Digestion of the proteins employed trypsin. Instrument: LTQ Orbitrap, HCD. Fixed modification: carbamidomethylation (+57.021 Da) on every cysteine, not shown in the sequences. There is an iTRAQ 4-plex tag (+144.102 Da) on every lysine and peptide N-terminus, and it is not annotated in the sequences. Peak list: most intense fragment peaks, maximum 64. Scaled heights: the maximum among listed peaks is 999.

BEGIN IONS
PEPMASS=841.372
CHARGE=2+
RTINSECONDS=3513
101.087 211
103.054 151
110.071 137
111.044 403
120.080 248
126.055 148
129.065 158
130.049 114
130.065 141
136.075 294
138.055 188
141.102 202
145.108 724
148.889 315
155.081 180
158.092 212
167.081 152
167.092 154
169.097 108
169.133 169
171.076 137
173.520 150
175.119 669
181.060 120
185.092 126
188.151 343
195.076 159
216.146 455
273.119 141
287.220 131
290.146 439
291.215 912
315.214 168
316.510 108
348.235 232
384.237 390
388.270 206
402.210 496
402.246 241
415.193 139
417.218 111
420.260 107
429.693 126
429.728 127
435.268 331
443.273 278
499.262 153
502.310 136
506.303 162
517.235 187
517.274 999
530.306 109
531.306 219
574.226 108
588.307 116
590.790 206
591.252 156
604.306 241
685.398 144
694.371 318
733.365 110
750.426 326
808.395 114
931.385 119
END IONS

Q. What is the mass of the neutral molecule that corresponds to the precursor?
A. The expression (m/z − 1.00728) × 2 evaluates to 1680.729 Da.

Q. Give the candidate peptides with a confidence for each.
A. AVSDSFGPGEWDDR 90%

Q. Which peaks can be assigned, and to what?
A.
- immonium F, 120.080
- whole tag, 145.108
- y_1-17, 158.092
- y_1, 175.119
- a_1, 188.151
- b_1, 216.146
- y_2-17, 273.119
- a_2, 287.220
- y_2, 290.146
- b_2, 315.214
- b_3-18, 384.237
- b_3, 402.246
- b_4-18, 499.262
- b_4, 517.274
- y_4-17, 574.226
- y_4, 591.252
- b_5, 604.306
- b_6-18, 733.365
- b_7, 808.395
- y_8, 931.385